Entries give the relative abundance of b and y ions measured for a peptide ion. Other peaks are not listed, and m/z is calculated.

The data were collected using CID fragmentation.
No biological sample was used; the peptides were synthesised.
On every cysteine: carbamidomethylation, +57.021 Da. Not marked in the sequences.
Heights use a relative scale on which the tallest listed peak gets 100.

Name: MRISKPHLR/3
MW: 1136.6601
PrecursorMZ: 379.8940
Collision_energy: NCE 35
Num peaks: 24
175.119 10 y1
201.120 1 b3++
213.135 17 y3++
261.661 100 y4++
288.149 37 b2
288.203 37 y2
308.684 4 b5++
325.708 3 y5++
357.210 17 b6++
369.224 4 y6++
401.233 5 b3
425.262 67 y3
425.739 67 b7++
425.767 67 y7++
482.281 13 b8++
488.265 24 b4
503.817 1 y8++
522.315 65 y4
616.360 55 b5
650.410 1 y5
713.413 1 b6
737.442 1 y6
850.472 1 b7
850.526 1 y7

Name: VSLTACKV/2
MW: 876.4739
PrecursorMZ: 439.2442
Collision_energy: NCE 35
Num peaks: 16
187.108 56 b2
239.128 1 y4++
246.181 10 y2
300.192 4 b3
346.194 28 y6++
380.705 32 b7++
389.710 9 y7++
401.239 22 b4
406.212 21 y3
472.277 7 b5
477.249 40 y4
578.297 90 y5
632.307 8 b6
691.381 100 y6
760.402 23 b7
778.413 30 y7

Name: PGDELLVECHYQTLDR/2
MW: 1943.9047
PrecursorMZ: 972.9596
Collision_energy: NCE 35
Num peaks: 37
290.146 1 y2
399.151 14 b4
403.230 4 y3
504.278 16 y4
512.235 15 b5
611.269 2 y9++
625.319 17 b6
632.336 10 y5
657.295 5 b11++
660.804 5 y10++
717.346 13 y11++
721.324 5 b12++
724.388 15 b7
771.848 3 b13++
773.888 6 y12++
795.400 22 y6
828.390 6 b14++
838.409 23 y13++
853.430 13 b8
885.904 7 b15++
895.923 13 y14++
924.433 17 y15++
932.458 40 y7
1013.461 2 b9
1092.489 63 y8
1150.520 14 b10
1221.532 100 y9
1313.583 11 b11
1320.600 60 y10
1433.684 30 y11
1441.642 8 b12
1542.689 4 b13
1546.768 9 y12
1655.773 9 b14
1770.800 15 b15
1790.838 1 y14
1847.859 1 y15

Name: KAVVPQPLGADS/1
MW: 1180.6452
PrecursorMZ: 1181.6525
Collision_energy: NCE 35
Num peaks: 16
349.135 1 y4
398.276 2 b4
462.219 1 y5
495.329 1 b5
559.272 55 y6
623.388 20 b6
687.331 2 y7
720.440 1 b7
784.384 100 y8
833.524 15 b8
883.452 20 y9
890.546 6 b9
961.583 18 b10
982.520 2 y10
1053.557 3 y11
1076.610 63 b11

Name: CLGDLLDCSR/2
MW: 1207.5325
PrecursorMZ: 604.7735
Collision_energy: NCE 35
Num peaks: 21
175.119 1 y1
262.151 4 y2
274.122 18 b2
331.143 9 b3
382.192 1 y6++
422.182 18 y3
439.705 1 y7++
446.170 19 b4
468.216 3 y8++
524.758 2 y9++
537.209 55 y4
559.254 22 b5
650.293 56 y5
672.339 18 b6
763.377 29 y6
787.365 9 b7
878.404 14 y7
935.425 100 y8
947.396 3 b8
1034.428 2 b9
1048.509 2 y9

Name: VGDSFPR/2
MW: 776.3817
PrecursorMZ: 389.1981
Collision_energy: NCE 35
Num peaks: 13
157.097 33 b2
175.119 5 y1
272.124 64 b3
272.172 64 y2
311.153 6 y5++
339.664 1 y6++
359.156 22 b4
419.240 40 y3
506.225 60 b5
506.272 60 y4
603.277 5 b6
621.299 100 y5
678.321 93 y6

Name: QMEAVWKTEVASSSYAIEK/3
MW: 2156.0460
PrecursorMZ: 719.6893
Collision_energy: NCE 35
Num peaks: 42
260.106 4 b2
276.155 6 y2
312.174 1 y5++
389.149 17 b3
389.239 17 y3
399.206 2 y7++
437.218 1 b7++
460.186 22 b4
460.277 22 y4
478.240 13 y9++
487.742 3 b8++
527.774 11 y10++
552.263 12 b9++
559.254 14 b5
592.296 9 y11++
601.797 12 b10++
623.340 27 y5
637.316 23 b11++
680.832 13 b12++
706.867 19 y13++
710.372 69 y6
724.348 1 b13++
745.334 12 b6
767.864 6 b14++
797.404 48 y7
799.907 81 y14++
849.396 30 b15++
849.441 30 y15++
873.429 6 b7
884.436 100 y8
941.456 13 b17++
949.481 51 y17++
955.473 61 y9
974.476 10 b8
1015.001 3 y18++
1054.542 28 y10
1103.519 5 b9
1183.584 5 y11
1202.587 4 b10
1273.625 2 b11
1284.632 8 y12
1447.689 1 b13

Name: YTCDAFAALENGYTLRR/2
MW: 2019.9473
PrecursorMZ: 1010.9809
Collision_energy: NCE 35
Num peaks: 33
331.220 1 y2
425.149 1 b3
444.304 1 y3
540.176 1 b4
545.352 1 y4
561.307 1 y9++
596.825 1 y10++
611.213 1 b5
632.344 2 y11++
705.878 7 y12++
708.415 1 y5
741.397 100 y13++
758.281 1 b6
765.437 3 y6
798.910 4 y14++
829.319 2 b7
879.480 16 y7
900.356 2 b8
929.449 2 y16++
1121.606 3 y9
1142.482 2 b10
1192.643 1 y10
1256.525 1 b11
1263.680 2 y11
1313.547 1 b12
1410.749 1 y12
1476.610 1 b13
1481.786 1 y13
1577.658 1 b14
1596.813 1 y14
1690.742 1 b15
1756.844 1 y15
1846.843 7 b16

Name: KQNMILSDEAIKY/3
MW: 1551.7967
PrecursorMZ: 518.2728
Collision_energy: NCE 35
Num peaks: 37
182.081 30 y1
186.106 1 b3++
212.134 1 y3++
247.652 1 y4++
251.626 1 b4++
257.161 1 b2
308.168 4 b5++
310.176 24 y2
312.174 1 y5++
364.710 7 b6++
369.687 1 y6++
371.204 1 b3
408.226 4 b7++
413.203 9 y7++
423.260 7 y3
465.739 3 b8++
469.745 6 y8++
494.297 7 y4
502.244 8 b4
526.287 1 y9++
530.261 5 b9++
565.779 11 b10++
615.328 14 b5
622.321 38 b11++
623.340 38 y5
686.369 100 b12++
712.858 2 y12++
728.412 6 b6
738.367 3 y6
815.444 2 b7
825.399 7 y7
930.471 1 b8
938.483 5 y8
1051.567 1 y9
1059.514 1 b9
1130.551 2 b10
1243.635 15 b11

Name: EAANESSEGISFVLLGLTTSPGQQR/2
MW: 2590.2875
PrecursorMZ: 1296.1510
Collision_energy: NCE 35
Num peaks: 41
386.167 1 b4
431.236 1 y3
488.258 2 y4
515.210 1 b5
585.310 40 y5
602.242 1 b6
672.342 27 y6
685.394 1 y13++
689.274 1 b7
758.928 1 y14++
773.390 18 y7
802.444 1 y15++
818.316 2 b8
874.438 56 y8
875.338 20 b9
887.497 1 y17++
987.522 16 y9
988.422 18 b10
995.534 1 y19++
1044.543 100 y10
1075.454 5 b11
1157.627 37 y11
1160.593 2 y22++
1196.111 3 y23++
1222.522 3 b12
1231.630 2 y24++
1270.711 51 y12
1321.591 9 b13
1369.780 17 y13
1434.675 11 b14
1516.848 12 y14
1547.759 22 b15
1603.880 41 y15
1604.780 44 b16
1716.964 3 y16
1717.864 13 b17
1773.986 11 y17
1818.912 5 b18
1903.028 9 y18
1919.960 2 b19
1990.060 11 y19

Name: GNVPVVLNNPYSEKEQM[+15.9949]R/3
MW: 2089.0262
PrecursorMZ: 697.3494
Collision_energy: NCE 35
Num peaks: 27
271.140 6 b3
290.131 1 y4++
322.154 1 y2
354.179 1 y5++
368.193 1 b4
450.213 1 y3
462.216 1 y7++
467.261 1 b5
566.330 2 b6
579.255 1 y4
592.274 2 y9++
649.296 2 y10++
679.414 8 b7
706.317 3 y11++
707.350 1 y5
756.396 1 b14++
762.859 6 y12++
793.457 1 b8
812.393 6 y13++
836.393 1 y6
861.928 6 y14++
884.947 1 b16++
910.454 100 y15++
923.425 1 y7
958.465 1 b17++
1004.552 1 b10
1254.648 1 b12

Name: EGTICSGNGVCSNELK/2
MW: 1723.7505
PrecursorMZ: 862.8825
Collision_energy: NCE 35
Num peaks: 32
260.197 3 y2
288.119 3 b3
389.239 4 y3
401.203 4 b4
503.282 9 y4
539.253 4 y10++
561.234 4 b5
590.314 31 y5
648.266 2 b6
662.785 28 y12++
705.287 2 b7
719.327 22 y13++
750.345 100 y6
769.851 6 y14++
798.361 7 y15++
819.330 7 b8
849.413 12 y7
876.352 1 b9
906.435 51 y8
975.420 9 b10
1020.478 21 y9
1077.499 48 y10
1135.451 6 b11
1164.531 76 y11
1222.483 2 b12
1324.562 71 y12
1336.526 3 b13
1437.646 4 y13
1465.568 7 b14
1538.694 1 y14
1578.652 6 b15
1595.715 1 y15